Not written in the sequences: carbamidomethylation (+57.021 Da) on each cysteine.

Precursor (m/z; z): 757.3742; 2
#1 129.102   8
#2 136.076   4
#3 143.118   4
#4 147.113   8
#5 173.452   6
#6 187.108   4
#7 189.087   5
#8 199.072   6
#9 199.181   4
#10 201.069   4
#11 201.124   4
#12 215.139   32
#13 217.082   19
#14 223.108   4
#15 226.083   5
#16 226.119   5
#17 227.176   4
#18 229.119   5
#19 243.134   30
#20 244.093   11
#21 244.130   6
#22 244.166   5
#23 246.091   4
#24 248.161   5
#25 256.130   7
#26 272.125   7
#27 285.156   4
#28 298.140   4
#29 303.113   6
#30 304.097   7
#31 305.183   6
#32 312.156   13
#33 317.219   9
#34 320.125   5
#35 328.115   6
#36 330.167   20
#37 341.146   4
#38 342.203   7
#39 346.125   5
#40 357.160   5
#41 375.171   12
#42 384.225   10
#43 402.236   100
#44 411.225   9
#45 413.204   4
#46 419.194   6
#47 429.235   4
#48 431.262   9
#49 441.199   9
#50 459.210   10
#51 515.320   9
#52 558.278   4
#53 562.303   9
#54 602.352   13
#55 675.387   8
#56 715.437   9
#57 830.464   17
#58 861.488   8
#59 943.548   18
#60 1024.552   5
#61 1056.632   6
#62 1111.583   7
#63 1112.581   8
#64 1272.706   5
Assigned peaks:
y1-H2O	129.10
Imm-Y	136.08
y1	147.11
b3	304.10
y3	317.22
y4	431.26
y5	562.30
y6	675.39
y8	861.49
y9	1024.55
y10	1111.58
y10 iso1	1112.58
Interpretation: MN(+0.98)GVSYSVLMNGLK, 0.80; or something unlisted, 0.20
Precursor neutral mass: 1512.734 Da

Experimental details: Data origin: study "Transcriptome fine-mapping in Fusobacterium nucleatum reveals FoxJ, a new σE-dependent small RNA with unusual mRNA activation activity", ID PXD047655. Origin (species): Fusobacterium nucleatum subsp. nucleatum ATCC 23726. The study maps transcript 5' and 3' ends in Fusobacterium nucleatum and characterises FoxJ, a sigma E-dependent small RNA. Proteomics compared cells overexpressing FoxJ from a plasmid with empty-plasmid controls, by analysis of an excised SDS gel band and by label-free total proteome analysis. The sample: strain: ATCC 23726; material: cells; genome: NZ_CP028109.1. Digestion: trypsin. The measurements used Orbitrap Fusion as the mass spectrometer and HCD for fragmentation.